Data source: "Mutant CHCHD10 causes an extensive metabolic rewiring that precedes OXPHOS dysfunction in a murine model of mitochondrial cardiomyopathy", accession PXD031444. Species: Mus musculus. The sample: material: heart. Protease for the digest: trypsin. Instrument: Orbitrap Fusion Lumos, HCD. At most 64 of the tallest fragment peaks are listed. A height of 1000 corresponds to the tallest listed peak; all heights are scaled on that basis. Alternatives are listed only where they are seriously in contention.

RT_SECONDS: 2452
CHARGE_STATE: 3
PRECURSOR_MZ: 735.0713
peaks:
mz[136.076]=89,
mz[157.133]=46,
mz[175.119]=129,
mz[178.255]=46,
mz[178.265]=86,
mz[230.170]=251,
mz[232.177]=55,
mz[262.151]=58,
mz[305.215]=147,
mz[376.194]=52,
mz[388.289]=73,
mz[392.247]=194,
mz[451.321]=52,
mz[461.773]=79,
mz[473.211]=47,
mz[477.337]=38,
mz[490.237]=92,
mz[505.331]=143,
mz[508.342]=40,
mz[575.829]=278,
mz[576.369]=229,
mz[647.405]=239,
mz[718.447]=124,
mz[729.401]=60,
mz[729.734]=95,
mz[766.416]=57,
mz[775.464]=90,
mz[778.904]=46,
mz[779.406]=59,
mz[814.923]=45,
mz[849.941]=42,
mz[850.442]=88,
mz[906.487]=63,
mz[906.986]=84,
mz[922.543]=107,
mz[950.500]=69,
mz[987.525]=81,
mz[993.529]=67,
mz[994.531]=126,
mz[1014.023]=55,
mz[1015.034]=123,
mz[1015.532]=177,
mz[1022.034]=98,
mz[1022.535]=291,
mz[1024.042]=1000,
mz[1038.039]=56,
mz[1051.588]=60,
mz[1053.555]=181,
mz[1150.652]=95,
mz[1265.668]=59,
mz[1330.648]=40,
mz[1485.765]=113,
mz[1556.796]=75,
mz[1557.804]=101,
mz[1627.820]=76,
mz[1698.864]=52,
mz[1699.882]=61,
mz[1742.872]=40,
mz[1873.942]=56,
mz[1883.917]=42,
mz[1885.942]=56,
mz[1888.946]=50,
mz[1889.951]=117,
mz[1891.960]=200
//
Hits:
- [TMTpro]-SLAAAGYDVEK[TMTpro]NNSR: 99%
Chemical formula: C82[13C]14H157N23[15N]4O31; Precursor mass error: +1.4 ppm; Share of listed intensity explained: 47%; Cleavages seen: 14 of 14; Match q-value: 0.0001; Protein: Histone H1.1 (H1-1, P43275); Protein's organism: Mus musculus; Measured neutral mass: 2202.192 Da
Marked peaks: 136.08 imm. Y, 175.12 y1, 262.15 y2, 305.22 tag ion, 376.19 y3, 392.25 b1, 461.77 y5(2+), 473.21 y4-17, 477.34 a2, 490.24 y4, 505.33 b2, 575.83 y7(2+), 576.37 b3, 647.41 b4, 718.45 b5, 729.40 prec-17(3+), 729.73 prec-17(3+)+i, 775.46 b6, 778.90 y11(2+), 779.41 y11(2+)+i, 849.94 y13(2+), 906.49 y14(2+), 906.99 y14(2+)+i, 922.54 y5, 1051.59 y6, 1053.56 b8, 1150.65 y7, 1265.67 y8, 1485.77 y10, 1556.80 y11, 1557.80 y11+i, 1698.86 y13